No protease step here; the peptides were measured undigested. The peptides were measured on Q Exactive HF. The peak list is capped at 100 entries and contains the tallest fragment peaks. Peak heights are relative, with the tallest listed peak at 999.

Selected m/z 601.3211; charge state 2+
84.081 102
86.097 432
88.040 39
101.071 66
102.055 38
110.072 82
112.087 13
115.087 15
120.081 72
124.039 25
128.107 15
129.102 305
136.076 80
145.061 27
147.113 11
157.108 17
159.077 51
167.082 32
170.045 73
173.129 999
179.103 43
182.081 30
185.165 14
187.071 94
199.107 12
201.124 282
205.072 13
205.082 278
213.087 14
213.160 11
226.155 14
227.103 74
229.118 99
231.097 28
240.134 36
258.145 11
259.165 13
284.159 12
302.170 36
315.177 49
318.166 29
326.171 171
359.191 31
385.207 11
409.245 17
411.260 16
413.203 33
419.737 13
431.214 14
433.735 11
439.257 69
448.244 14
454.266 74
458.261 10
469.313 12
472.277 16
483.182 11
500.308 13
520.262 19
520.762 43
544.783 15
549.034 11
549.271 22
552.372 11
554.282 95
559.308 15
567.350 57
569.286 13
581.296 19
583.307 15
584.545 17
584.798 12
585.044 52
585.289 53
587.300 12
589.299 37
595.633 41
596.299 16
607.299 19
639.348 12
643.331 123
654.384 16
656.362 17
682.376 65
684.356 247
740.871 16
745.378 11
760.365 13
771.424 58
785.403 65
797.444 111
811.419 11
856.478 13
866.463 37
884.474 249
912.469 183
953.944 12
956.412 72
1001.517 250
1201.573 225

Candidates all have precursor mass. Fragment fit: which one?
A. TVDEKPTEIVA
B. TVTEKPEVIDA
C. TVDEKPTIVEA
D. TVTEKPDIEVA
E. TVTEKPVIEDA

TVTEKPEVIDA, candidate B. The b and y ions that match come to 2 for A, 12 for B, 4 for C, 10 for D and 9 for E.

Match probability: 0.99
Peak identities: 84.08 is immonium K-NH3, 86.10 is immonium L/I, 88.04 is immonium D, 102.06 is immonium E, 173.13 is a2, 185.17 is VI-CO internal, 187.07 is y2-H2O, 199.11 is PE-CO internal, 201.12 is b2, 205.08 is y2, 213.09 is TE-H2O internal, 213.16 is VI internal, 226.16 is KP internal, 227.10 is PE internal, 229.12 is EV internal, 231.10 is TE internal, 240.13 is EK-H2O internal, 258.15 is EK internal, 284.16 is b3-H2O, 302.17 is b3, 318.17 is y3, 326.17 is PEV internal, 359.19 is TEK internal, 413.20 is b4-H2O, 431.21 is b4, 433.74 is b8-H2O++, 439.26 is PEVI internal, 454.27 is KPEV internal, 458.26 is VTEK internal, 554.28 is PEVID internal, 559.31 is b5, 643.33 is y6, 656.36 is b6, 771.42 is y7, 785.40 is b7, 856.48 is a8, 866.46 is b8-H2O, 884.47 is b8, 1001.52 is y9